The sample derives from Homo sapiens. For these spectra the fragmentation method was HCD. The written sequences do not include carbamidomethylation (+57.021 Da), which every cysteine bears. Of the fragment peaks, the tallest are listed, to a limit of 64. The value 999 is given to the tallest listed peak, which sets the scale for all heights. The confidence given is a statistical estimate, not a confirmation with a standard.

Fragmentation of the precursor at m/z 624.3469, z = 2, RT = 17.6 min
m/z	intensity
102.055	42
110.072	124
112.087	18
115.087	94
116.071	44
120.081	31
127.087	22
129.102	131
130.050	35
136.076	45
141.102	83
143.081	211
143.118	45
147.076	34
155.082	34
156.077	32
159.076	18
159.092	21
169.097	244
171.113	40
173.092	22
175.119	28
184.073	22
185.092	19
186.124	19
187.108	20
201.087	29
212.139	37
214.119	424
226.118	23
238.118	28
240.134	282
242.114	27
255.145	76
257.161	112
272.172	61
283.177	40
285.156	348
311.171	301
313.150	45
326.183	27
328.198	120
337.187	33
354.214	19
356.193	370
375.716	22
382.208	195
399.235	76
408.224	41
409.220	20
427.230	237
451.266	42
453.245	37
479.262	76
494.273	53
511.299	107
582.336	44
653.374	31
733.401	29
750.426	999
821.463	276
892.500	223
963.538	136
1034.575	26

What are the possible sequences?
- AAAAAAAPAAPAAPR	99%

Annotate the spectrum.
750.426 = y8, 214.119 = b3, 356.193 = b5, 285.156 = b4, 311.171 = int(AAAP), 240.134 = int(AAP), 821.463 = y9, 169.097 = int(AP), 427.230 = b6, 892.500 = y10, 143.081 = b2, 963.538 = y11, 328.198 = a5, 257.161 = a4, 511.299 = y5, 115.087 = a2, 141.102 = int(AP-CO), 399.235 = a6, 255.145 = y2-NH3, 479.262 = int(PAAPAA), 272.172 = y2, 494.273 = y5-NH3, 582.336 = y6, 408.224 = int(PAAPA), 337.187 = int(PAAP), 653.374 = y7, 733.401 = y8-NH3, 175.119 = y1, 326.183 = y3-NH3, 1034.575 = y12, 375.716 = y8^2+, 409.220 = b6-H2O, 186.124 = a3, 112.087 = Imm-R-NH3

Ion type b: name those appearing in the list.
b2, b3, b4, b5 and b6.

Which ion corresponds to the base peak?
mz=750.426; ion=y8; description=the last 8 residues (PAAPAAPR), charge 1+